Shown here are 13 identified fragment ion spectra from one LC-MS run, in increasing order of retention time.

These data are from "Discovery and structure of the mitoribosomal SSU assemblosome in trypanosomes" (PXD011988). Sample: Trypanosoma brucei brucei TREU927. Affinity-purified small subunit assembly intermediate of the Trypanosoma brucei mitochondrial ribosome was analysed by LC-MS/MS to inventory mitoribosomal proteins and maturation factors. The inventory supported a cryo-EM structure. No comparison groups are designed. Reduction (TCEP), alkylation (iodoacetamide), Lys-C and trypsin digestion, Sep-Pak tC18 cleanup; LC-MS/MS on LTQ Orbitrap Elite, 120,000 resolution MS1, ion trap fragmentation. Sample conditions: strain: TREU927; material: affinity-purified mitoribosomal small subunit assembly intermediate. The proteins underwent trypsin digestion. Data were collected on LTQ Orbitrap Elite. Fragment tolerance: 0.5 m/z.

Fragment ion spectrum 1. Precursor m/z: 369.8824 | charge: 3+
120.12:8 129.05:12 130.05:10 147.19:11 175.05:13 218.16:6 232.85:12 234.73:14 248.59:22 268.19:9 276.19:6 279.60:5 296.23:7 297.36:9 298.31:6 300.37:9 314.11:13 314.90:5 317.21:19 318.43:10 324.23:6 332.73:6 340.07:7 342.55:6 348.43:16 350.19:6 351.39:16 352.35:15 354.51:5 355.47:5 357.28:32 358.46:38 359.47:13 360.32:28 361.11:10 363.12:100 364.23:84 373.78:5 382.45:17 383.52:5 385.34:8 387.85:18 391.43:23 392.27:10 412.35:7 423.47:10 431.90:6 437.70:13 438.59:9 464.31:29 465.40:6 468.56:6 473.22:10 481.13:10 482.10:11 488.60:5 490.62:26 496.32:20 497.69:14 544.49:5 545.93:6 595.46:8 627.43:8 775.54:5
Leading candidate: KRVEMFVAK
Match confidence: 99%
Formula: C50H86N14O12S; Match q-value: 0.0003; Measured neutral mass: 1106.625 Da; Order taken from the database: none
Peaks accounted for: y(6)(2+) 363.12; y(4) 464.31; y(8)(2+) 490.62; y(3) 317.21; y(4)(2+) 232.85; y(1)-H2O 129.05; y(1) 147.19; b(2)-NH3 268.19; F immonium 120.12; y(5) 595.46; y(7)(2+) 412.35; y(2) 218.16; y(4)+i 465.40

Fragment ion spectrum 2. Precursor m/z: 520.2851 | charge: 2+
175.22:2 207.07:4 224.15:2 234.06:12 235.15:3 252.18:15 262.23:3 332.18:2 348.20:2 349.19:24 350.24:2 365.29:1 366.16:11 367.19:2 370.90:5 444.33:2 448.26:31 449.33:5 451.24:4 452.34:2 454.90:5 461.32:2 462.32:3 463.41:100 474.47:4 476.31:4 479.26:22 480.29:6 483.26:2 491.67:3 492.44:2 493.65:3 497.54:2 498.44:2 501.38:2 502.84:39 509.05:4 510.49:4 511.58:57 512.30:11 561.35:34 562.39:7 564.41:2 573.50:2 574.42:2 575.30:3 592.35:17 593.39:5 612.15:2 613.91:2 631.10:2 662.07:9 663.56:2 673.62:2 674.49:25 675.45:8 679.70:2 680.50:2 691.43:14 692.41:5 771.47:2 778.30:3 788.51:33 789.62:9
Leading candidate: GGHNLLVSSR
Match confidence: 99%
Formula: C43H74N16O14; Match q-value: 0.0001; Measured neutral mass: 1038.556 Da; Order taken from the database: none
Peaks accounted for: y(8)(2+) 463.41; precursor-H2O(2+) 511.58; y(5) 561.35; y(7) 788.51; y(4) 448.26; y(6) 674.49; y(3) or b(4)-NH3 349.19; b(5) 479.26; b(6) 592.35; b(3) 252.18; b(7) 691.43; b(3)-H2O 234.06; b(4) 366.16; y(7)+i 789.62; y(6)+i 675.45; y(5)+i 562.39; b(5)+i 480.29; y(4)+i 449.33; b(6)+i 593.39; b(7)+i 692.41; a(5) 451.24; b(6)-NH3 575.30; b(5)-NH3 462.32; y(2) 262.23; b(8) 778.30; y(1) 175.22; b(5)-H2O 461.32; b(4)+i 367.19

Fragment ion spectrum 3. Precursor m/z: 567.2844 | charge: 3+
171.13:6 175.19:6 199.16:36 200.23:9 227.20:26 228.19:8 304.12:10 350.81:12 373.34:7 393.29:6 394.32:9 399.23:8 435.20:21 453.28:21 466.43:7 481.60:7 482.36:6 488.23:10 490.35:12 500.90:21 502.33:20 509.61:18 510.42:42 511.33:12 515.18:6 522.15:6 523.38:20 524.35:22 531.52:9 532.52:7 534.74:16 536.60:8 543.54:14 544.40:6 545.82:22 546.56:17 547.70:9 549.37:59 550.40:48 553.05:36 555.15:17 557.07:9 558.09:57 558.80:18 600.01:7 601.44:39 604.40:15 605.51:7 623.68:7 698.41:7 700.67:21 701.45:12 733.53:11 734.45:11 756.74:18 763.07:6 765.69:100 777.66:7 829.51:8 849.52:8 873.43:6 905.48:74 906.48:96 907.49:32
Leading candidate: AVEAKGEEGEVVEPEK
Match confidence: 90%
Formula: C72H118N18O29; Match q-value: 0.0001; Measured neutral mass: 1698.831 Da; Order taken from the database: A1-V2, E3-G9, P14-E15
Peaks accounted for: y(14)(2+) 765.69; y(5) 601.44; b(10)(2+) 500.90; y(6) 700.67; y(4) 502.33; y(6)(2+) 350.81; y(7) 829.51; b(12)(2+) 600.01; y(3) 373.34; b(15)(2+) 777.66; b(2) 171.13

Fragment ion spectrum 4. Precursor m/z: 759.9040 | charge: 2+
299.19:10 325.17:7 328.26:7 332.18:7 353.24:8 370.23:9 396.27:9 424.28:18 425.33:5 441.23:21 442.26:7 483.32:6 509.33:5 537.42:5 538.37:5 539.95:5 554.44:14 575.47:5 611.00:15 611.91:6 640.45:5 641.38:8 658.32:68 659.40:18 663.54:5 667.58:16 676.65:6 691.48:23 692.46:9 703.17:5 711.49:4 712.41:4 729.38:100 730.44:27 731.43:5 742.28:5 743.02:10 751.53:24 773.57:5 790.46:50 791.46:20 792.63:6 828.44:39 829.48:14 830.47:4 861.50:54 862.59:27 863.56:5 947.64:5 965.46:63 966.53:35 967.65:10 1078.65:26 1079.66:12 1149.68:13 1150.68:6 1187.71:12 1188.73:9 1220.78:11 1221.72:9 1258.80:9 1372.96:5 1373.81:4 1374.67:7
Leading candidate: NALAAIHVAPNDANK
Match confidence: 99%
Formula: C65H107N21O21; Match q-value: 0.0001; Measured neutral mass: 1517.793 Da; Order taken from the database: P10-D12
Peaks accounted for: y(7) 729.38; y(6) 658.32; y(9) 965.46; b(9) 861.50; b(8) 790.46; y(8) 828.44; y(9)+i 966.53; y(7)+i 730.44; b(9)+i 862.59; y(10) 1078.65; b(7) 691.48; b(5) 441.23; b(8)+i 791.46; b(5)-NH3 424.28; y(6)+i 659.40; y(13)(2+) 667.58; y(12)(2+) 611.00; b(6) 554.44; y(8)+i 829.48; y(11) 1149.68; b(12) 1187.71; y(10)+i 1079.66; y(12) 1220.78; b(3) 299.19; b(13) 1258.80; b(7)+i 692.46; b(12)+i 1188.73; b(4) 370.23; y(12)+i 1221.72; b(4)-NH3 353.24; y(6)-NH3 641.38; y(3) 332.18; b(5)+i 442.26; y(11)+i 1150.68; y(9)(2+) 483.32; y(14)(2+) 703.17; b(6)-NH3 537.42; b(14) 1372.96; y(6)-H2O 640.45; b(5)-NH3+i 425.33; b(8)-NH3 773.57; y(11)(2+) 575.47; y(10)(2+) 539.95; y(9)-H2O 947.64; y(7)-H2O 711.49; b(14)+i 1373.81

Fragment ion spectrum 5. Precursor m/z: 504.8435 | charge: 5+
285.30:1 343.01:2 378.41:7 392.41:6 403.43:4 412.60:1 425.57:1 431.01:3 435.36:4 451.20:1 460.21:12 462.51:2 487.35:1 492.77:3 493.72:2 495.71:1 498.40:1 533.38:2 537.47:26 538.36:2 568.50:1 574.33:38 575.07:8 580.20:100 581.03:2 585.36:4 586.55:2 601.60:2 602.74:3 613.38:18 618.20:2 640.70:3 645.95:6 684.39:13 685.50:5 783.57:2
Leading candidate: LPDVC[Carbamidomethyl]VVQVC[Carbamidomethyl]DHMQHDQGVKR
Match confidence: 90%
Formula: C104H170N34O33S3; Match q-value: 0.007; Measured neutral mass: 2519.181 Da; Order taken from the database: L1-C5, V9-R21
Peaks accounted for: y(14)(3+) 580.20; y(14)-H2O(3+) 574.33; y(13)(3+) 537.47; y(15)(3+) 613.38; b(6) 684.39; b(5) 585.36; b(7) 783.57; b(5)+i 586.55

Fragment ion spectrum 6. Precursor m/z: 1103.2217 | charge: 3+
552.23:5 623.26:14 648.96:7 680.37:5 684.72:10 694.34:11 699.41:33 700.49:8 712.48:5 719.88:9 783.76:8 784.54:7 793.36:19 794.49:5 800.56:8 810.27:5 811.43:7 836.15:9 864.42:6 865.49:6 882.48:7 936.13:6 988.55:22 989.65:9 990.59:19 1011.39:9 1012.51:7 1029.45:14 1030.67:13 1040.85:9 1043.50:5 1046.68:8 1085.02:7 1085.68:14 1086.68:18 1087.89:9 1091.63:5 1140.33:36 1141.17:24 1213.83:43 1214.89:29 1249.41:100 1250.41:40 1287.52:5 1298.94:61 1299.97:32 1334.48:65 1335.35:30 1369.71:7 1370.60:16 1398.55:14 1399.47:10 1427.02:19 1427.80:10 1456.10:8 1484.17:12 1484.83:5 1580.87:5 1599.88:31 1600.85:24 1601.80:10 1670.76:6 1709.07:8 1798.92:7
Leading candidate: GLGGGGGGGAAVAFPVAAAAGAAPSGASATEAEPPKTEK
Match confidence: 90%
Formula: C142H227N41O50; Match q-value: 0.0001; Measured neutral mass: 3306.643 Da; Order taken from the database: G1-L2, V16-A19, P24-A27, S28-E33, P34-K39
Peaks accounted for: y(27)(2+) 1249.41; y(29)(2+) 1334.48; y(28)(2+) 1298.94; y(26)(2+) 1213.83; y(25)(2+) 1140.33; y(6) 699.41; y(16) 1599.88; y(16)+i 1600.85; b(12)-H2O 793.36; y(32)(2+) 1427.02; y(31)(2+) or y(14)-NH3 1398.55; b(14) 1029.45; b(10)-H2O 623.26; y(34)(2+) 1484.17; b(11)-H2O 694.34; b(19)(2+) 719.88; y(17)(2+) 836.15; b(21)(2+) 783.76; y(6)+i 700.49; b(23) 1709.07; y(37)(3+) 1046.68; y(16)(2+) 800.56; y(19) 1798.92; y(30)(2+) 1369.71; y(17) 1670.76; b(13)-H2O 864.42; b(9)-H2O 552.23; b(12)-H2O+i 794.49; y(24)(2+) 1091.63; b(11) 712.48; y(15)-H2O 1484.83; y(12) 1287.52

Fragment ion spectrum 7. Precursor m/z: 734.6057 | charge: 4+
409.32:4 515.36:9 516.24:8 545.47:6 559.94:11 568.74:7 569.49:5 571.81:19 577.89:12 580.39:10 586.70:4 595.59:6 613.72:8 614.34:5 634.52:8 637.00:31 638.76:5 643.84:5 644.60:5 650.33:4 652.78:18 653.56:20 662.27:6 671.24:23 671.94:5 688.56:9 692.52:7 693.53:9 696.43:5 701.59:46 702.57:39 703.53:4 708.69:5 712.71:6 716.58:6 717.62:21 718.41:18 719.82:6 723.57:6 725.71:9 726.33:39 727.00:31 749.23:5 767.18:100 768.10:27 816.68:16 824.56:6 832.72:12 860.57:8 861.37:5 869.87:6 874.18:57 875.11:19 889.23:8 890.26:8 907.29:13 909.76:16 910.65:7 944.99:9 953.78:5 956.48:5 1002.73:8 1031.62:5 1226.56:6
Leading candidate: TDIVHVGPIDAADVMELQPSEGHDHPR
Match confidence: 99%
Formula: C125H195N37O43S; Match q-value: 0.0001; Measured neutral mass: 2934.394 Da; Order taken from the database: T1-D2, I3-I9, P19-D24, H25-R27
Peaks accounted for: y(13)(2+) 767.18; y(15)(2+) 874.18; y(12)(2+) 701.59; y(11)(2+) 637.00; b(13)(2+) 652.78; y(16)(2+) 909.76; y(14)(2+) 816.68; y(25)(3+) 907.29; b(16)(2+) 832.72; b(11)(2+) 559.94; y(10)(2+) 580.39; y(17)(2+) 944.99; b(14)-H2O(2+) 693.53; b(17)(2+) 889.23; y(18)(2+) 1002.73; y(9) 1031.62; y(3) 409.32

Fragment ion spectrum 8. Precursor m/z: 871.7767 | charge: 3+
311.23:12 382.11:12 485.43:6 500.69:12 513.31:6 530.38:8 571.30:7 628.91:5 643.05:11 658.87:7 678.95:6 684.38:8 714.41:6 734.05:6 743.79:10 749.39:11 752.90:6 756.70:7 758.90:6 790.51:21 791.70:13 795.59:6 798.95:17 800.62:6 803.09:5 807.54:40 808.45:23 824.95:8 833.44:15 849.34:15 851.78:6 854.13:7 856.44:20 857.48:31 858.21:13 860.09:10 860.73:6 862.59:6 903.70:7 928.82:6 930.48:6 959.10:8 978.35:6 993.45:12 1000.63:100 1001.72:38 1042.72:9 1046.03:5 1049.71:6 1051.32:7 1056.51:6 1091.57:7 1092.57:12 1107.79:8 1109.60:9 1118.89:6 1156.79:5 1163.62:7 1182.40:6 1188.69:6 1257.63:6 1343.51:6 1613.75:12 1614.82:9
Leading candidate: EAQALVEHAC[Carbamidomethyl]FGNGEPLFLELLR
Match confidence: 99%
Formula: C117H181N31O35S; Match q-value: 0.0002; Measured neutral mass: 2612.308 Da; Order taken from the database: E1-A4, V6-C10, G12-N13, G14-E15, P16-L17, F18-L19, E20-L21, L22-R23
Peaks accounted for: y(8) 1000.63; b(15)(2+) 807.54; y(6) 790.51; y(6)+i 791.70; b(3)-H2O 311.23; y(8)(2+) 500.69; b(15) 1613.75; b(10)-NH3 1092.57; b(4)-H2O 382.11; b(15)+i 1614.82; b(10) 1109.60; b(19)(2+) 1042.72; y(19)(2+) 1107.79; y(4) 530.38; b(21)(2+) 1163.62; b(10)-H2O 1091.57; y(18)(2+) 1051.32; b(5) 513.31; y(13)(2+) 752.90; b(14)-H2O(2+) 734.05; b(13)(2+) 714.41; b(11)(2+) 628.91

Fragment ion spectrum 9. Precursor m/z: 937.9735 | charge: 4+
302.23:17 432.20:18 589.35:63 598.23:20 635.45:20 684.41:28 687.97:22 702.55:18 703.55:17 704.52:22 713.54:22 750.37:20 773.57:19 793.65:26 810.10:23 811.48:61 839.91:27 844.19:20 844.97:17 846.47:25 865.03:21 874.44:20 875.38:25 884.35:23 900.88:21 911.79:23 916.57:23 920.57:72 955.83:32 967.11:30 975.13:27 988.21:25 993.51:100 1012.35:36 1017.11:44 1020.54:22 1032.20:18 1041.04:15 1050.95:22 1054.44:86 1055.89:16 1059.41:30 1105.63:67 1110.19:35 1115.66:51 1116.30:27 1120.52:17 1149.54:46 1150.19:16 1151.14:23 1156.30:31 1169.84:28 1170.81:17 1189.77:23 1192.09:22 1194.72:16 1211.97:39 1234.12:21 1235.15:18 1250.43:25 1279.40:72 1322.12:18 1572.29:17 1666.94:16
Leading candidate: LAATEVLLQETLQEENQFATSGKGDGNMAIAITER
Match confidence: 90%
Formula: C159H262N44O58S; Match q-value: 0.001; Measured neutral mass: 3747.865 Da; Order taken from the database: L1-L8, Q9-L12, Q13-E14, N16-Q17, A19-T20, S21-M28, A31-R35
Peaks accounted for: y(21)(2+) 1105.63; y(5) 589.35; b(8) 811.48; b(20)(2+) 1115.66; b(17)(2+) 955.83; y(6)-H2O 684.41; b(11) or y(22)(2+) 1169.84; y(19)-H2O(2+) 975.13; y(17)(2+) 846.47; b(18)-H2O(2+) 1020.54; y(23)(2+) 1234.12; y(7) 773.57; y(20)-H2O(2+) 1032.20; y(6) 702.55; y(29)(3+) or b(19)-H2O(2+) 1055.89; b(21)-H2O(2+) 1150.19; y(20)(2+) 1041.04

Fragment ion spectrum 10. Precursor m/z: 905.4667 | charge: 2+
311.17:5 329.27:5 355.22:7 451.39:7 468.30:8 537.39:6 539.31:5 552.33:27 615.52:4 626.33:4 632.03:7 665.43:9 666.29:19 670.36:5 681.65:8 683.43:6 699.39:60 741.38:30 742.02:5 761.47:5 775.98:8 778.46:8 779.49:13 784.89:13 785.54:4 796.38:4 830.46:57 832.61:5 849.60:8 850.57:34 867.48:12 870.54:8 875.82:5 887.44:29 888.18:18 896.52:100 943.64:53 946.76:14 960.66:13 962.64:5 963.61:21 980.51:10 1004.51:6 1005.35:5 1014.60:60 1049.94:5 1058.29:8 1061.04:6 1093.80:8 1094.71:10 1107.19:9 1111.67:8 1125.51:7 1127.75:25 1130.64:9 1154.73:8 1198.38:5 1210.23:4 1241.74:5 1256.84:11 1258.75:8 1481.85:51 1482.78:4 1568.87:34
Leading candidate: QLSPQELALMFTFER
Match confidence: 99%
Formula: C82H128N20O24S; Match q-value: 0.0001; Measured neutral mass: 1808.919 Da; Order taken from the database: Q1-L2, P4-Q5, F13-R15
Peaks accounted for: precursor-H2O(2+) 896.52; y(5) 699.39; y(8) 1014.60; y(6) 830.46; y(7) 943.64; y(12) 1481.85; y(13) 1568.87; b(8)-NH3 850.57; y(12)(2+) 741.38; y(4) 552.33; y(9) 1127.75; b(9)-NH3 963.61; b(6)-NH3 666.29; b(7)-NH3 779.49; y(13)(2+) 784.89; b(8) 867.48; y(10) 1256.84; b(9) 980.51; b(10)-NH3 1094.71; b(6)-H2O 665.43; y(13)-H2O(2+) 775.98; b(10)-H2O 1093.80; b(7)-H2O 778.46; b(10) 1111.67; b(8)-H2O 849.60; b(11) 1258.75; y(3) 451.39; b(5)-NH3 537.39; b(6) 683.43; b(3)-H2O 311.17; b(11)-NH3 1241.74; b(9)-H2O 962.64; y(14)-H2O(2+) 832.61; b(3) 329.27; b(7) 796.38; y(12)+i 1482.78

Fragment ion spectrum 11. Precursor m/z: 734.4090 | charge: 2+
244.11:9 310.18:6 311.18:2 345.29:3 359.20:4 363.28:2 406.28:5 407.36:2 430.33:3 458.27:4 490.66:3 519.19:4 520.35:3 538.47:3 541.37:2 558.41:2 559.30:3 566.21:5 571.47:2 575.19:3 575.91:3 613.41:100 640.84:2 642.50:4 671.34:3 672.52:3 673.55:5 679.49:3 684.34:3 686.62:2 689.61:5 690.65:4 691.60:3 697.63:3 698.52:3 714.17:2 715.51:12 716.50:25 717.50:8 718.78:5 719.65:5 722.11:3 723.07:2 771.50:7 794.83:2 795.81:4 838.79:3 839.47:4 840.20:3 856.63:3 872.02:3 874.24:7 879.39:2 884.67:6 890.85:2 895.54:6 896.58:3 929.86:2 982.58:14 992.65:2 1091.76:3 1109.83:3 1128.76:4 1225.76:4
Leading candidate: ELPPFLEAIVDPK
Match confidence: 99%
Formula: C70H110N14O20; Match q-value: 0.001; Measured neutral mass: 1466.803 Da; Order taken from the database: E1-L2, P4-F5, P12-K13
Peaks accounted for: y(11)(2+) 613.41; a(9) 982.58; y(2) 244.11; y(7) 771.50; y(8) 884.67; y(11) 1225.76; y(4) 458.27; y(6) 642.50; y(10) 1128.76; y(3) 359.20; b(6)-H2O 679.49; b(6) 697.63; b(10)-H2O 1091.76; b(10) 1109.83; b(9)-H2O 992.65; y(5) 571.47

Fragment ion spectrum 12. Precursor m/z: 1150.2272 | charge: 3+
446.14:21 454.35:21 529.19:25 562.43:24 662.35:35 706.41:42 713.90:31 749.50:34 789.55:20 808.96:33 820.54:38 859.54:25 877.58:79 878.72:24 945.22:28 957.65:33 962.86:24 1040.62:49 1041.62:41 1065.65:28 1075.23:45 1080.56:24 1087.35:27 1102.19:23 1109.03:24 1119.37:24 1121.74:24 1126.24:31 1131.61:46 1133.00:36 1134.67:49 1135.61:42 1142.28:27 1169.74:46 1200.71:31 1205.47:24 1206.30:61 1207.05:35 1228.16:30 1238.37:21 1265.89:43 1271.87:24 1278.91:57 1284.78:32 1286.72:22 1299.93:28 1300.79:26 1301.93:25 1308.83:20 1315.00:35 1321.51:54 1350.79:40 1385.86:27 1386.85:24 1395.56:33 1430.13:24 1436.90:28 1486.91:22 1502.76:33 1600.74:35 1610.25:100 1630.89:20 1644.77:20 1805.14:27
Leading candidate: ILGVHIVC[Carbamidomethyl]SAAGELIAEAC[Carbamidomethyl]LAMEYGASSEDVGR
Match confidence: 90%
Formula: C146H238N40O50S3; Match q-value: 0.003; Measured neutral mass: 3447.660 Da; Order taken from the database: I1-A11, G12-A18, C19-M22, S28-R33
Peaks accounted for: y(9) 877.58; y(10) 1040.62; y(11) 1169.74; b(21)(2+) or y(31)(3+) 1075.23; y(10)+i 1041.62; b(26)(2+) 1350.79; y(8) 820.54; y(6) 662.35; y(7) 749.50; b(18) 1805.14; y(9)-H2O 859.54; y(9)+i 878.72; b(11) 1121.74; b(23)(2+) 1205.47; b(24)(2+) 1286.72; y(15) 1644.77

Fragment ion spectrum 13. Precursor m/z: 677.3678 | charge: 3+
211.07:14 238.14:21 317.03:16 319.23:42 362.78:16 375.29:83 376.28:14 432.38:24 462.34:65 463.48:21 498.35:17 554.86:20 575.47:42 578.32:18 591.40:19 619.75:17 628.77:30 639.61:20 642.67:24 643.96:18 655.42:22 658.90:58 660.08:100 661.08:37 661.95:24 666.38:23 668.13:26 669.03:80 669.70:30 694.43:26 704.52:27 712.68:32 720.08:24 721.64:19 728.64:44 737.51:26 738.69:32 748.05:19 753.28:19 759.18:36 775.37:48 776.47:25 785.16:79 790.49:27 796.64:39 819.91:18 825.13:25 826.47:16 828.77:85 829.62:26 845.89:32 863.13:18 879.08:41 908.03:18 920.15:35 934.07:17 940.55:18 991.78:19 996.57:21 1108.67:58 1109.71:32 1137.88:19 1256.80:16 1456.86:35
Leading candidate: INLGPEIEELFAELSSIR
Match confidence: 90%
Formula: C91H148N22O30; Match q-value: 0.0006; Measured neutral mass: 2029.082 Da; Order taken from the database: I1-L3, G4-I7, S16-R18
Peaks accounted for: b(15)(2+) 828.77; y(3) 375.29; b(14)(2+) 785.16; y(4) 462.34; b(10) 1108.67; y(7) 775.37; b(13)(2+) 728.64; y(5) 575.47; y(15)(2+) 845.89; b(10)+i 1109.71; b(11)(2+) 628.77; y(6) 704.52; b(7) 737.51; y(7)+i 776.47; y(4)+i 463.48; b(10)(2+) 554.86; b(16)-H2O(2+) 863.13; b(9)(2+) 498.35; b(2)-NH3 211.07; y(3)+i 376.28